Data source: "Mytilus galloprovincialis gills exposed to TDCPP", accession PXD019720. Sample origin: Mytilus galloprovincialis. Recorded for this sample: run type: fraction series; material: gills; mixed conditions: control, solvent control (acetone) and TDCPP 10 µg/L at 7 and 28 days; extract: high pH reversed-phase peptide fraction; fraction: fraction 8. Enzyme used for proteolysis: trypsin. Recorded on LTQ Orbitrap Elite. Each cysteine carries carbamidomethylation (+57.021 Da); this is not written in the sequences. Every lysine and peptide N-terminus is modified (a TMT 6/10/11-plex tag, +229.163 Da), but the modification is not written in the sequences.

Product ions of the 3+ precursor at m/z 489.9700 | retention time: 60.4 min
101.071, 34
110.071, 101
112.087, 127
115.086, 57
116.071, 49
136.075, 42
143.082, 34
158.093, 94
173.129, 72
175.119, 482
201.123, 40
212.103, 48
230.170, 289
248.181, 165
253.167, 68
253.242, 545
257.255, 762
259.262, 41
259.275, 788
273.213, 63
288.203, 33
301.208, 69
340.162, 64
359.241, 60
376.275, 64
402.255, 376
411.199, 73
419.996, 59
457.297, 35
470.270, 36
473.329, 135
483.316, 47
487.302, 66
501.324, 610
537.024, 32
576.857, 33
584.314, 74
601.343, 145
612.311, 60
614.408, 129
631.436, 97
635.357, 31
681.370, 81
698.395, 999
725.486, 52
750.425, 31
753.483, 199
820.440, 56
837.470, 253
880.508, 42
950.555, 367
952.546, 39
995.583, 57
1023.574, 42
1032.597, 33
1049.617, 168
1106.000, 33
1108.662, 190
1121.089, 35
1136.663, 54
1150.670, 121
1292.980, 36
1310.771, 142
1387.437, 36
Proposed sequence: ATVIRPNQAIR, probability 0.99
PTMs: only the fixed ones; Precursor mass error: -0.2 ppm; Share of listed intensity explained: 58%; Cleavages seen: 10 of 10; Observed mass: 1466.888 Da; Order taken from the database: none
Explained peaks:
y1: 175.119
y2: 288.203
y3: 359.241
y4: 487.302
y5: 601.343
y6: 698.395
b1: 301.208
b2: 402.255
b3: 501.324
b4: 614.408
y1-NH3: 158.093
y4-NH3: 470.270
y5-NH3: 584.314
y6-NH3: 681.370
y7-NH3: 837.470
y8-NH3: 950.555
y9-NH3: 1049.617
y10-NH3: 1150.670
b3-H2O: 483.316
b5-NH3: 753.483
a1: 273.213
a3: 473.329
TV-CO internal: 173.129
TV internal: 201.123
PN internal: 212.103
PNQ internal: 340.162
PNQA internal: 411.199
Imm-Q: 101.071
Imm-R-NH3: 112.087
tag ion: 230.170